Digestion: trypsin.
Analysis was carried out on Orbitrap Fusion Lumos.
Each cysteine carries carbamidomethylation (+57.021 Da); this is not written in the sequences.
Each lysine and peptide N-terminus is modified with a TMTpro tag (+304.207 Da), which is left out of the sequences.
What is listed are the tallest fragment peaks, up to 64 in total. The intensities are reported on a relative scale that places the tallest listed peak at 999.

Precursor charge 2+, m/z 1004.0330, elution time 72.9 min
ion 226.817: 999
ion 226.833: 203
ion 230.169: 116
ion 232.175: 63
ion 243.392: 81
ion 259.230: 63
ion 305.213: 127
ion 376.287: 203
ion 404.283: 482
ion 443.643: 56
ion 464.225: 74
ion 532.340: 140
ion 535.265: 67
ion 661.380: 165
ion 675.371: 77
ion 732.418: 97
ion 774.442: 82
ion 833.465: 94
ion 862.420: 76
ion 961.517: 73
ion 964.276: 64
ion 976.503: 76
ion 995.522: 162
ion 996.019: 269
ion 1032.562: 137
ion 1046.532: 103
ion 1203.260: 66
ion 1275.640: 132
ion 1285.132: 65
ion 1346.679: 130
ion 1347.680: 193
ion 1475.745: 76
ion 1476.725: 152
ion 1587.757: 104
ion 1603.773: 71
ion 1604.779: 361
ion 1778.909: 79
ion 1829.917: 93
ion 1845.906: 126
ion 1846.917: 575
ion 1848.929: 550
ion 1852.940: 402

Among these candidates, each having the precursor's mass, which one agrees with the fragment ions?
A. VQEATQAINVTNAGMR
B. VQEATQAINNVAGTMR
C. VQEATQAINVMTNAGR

B, i.e. VQEATQAINNVAGTMR. Matched fragment ions of the b and y series: 13 for A, 15 for B and 13 for C.

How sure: confident
Peak identities:
305.213  intact tag
376.287  a1
404.283  b1
464.225  y4
532.340  b2
535.265  y5
661.380  b3
732.418  b4
833.465  b5
862.420  y8
961.517  b6
995.522  parent-NH3 2+
996.019  parent-NH3 2+ 13C
1032.562  b7
1046.532  y10
1275.640  y12
1346.679  y13
1347.680  y13 13C
1475.745  y14
1603.773  y15